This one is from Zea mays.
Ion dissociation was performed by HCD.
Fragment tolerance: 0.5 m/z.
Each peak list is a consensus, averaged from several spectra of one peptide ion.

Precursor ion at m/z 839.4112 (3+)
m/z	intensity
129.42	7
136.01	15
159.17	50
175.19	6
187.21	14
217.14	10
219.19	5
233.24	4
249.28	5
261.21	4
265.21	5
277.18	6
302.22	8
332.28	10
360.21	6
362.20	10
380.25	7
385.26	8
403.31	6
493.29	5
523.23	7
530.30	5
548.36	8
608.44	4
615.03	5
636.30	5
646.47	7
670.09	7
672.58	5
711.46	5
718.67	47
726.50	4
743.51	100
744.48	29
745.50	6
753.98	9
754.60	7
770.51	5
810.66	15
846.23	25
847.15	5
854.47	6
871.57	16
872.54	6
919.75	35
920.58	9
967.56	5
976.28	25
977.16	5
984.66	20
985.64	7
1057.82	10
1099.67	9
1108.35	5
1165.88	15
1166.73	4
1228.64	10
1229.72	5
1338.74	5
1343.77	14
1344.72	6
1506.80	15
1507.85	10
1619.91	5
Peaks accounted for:
mz,ion
175.19,y1 +R
646.47,y6
743.51,y7 +P
871.57,y8 +K
984.66,y9 +L
1099.67,y10 +D
1228.64,y11 +E
615.03,y11 2+
1343.77,y12 +D
672.58,y12 2+
1506.80,y13 +Y
753.98,y13 2+
1619.91,y14 +L
810.66,y14 2+
846.23,y15 2+ +A
919.75,y16 2+ +F
976.28,y17 2+ +L
1057.82,y18 2+ +Y
1108.35,y19 2+ +T
1165.88,y20 2+ +D
187.21,b2 +SV
302.22,b3 +D
403.31,b4 +T
726.50,y7-NH3
854.47,y8-NH3
385.26,b4-H2O
548.36,b5-H2O
159.17,a2
136.01,imm Y
744.48,y7 isotope
872.54,y8 isotope
985.64,y9 isotope
1229.72,y11 isotope
1344.72,y12 isotope
1507.85,y13 isotope
Candidates, best first:
1) SVDTYLFALYDEDLKPGPTSER	99%
Modifications: none
Share of listed intensity explained: 71%
Backbone bonds with an ion: 16 of 21
Residues the ladder does not order: S1-V2, G17-E21